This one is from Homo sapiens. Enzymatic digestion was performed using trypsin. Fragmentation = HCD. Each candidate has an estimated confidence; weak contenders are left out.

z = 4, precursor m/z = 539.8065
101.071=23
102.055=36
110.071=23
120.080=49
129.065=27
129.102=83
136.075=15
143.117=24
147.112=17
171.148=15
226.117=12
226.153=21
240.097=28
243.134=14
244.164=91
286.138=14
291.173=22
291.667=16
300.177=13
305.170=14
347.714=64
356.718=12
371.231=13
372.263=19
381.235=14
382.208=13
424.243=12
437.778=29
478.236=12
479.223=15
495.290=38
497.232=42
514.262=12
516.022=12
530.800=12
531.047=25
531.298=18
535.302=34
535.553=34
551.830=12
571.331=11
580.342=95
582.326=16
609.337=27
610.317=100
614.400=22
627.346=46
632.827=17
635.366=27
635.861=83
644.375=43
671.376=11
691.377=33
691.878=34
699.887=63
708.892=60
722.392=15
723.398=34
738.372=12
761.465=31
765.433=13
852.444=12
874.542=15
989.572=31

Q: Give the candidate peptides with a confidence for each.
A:
1. QQKEIIEQGIDLFNKKPK, 99%

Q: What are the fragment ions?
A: 101.07 a1+; 102.06 E immonium; 120.08 F immonium; 129.10 y1-H2O+; 147.11 y1+; 226.15 y2-H2O+; 240.10 b2-NH3+; 243.13 int EI; 244.16 y2+; 286.14 int GID; 305.17 b5-H2O++; 372.26 y3+; 381.24 y6++; 437.78 y7++; 495.29 y8++; 497.23 b4-NH3+; 514.26 b4+; 535.30 prec-H2O++++; 535.55 prec-NH3++++; 551.83 y9++; 571.33 y10-H2O++; 580.34 y10++; 609.34 b5-H2O+; 610.32 b5-NH3+; 614.40 y5+; 627.35 b5+; 632.83 b11-H2O++; 635.37 y11-H2O++; 635.86 y11-NH3++; 644.38 y11++; 699.89 y12-H2O++; 708.89 y12++; 723.40 b6-NH3+; 761.47 y6+; 765.43 y13++; 852.44 b7-NH3+; 874.54 y7+; 989.57 y8+

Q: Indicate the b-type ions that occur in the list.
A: b4 and b5.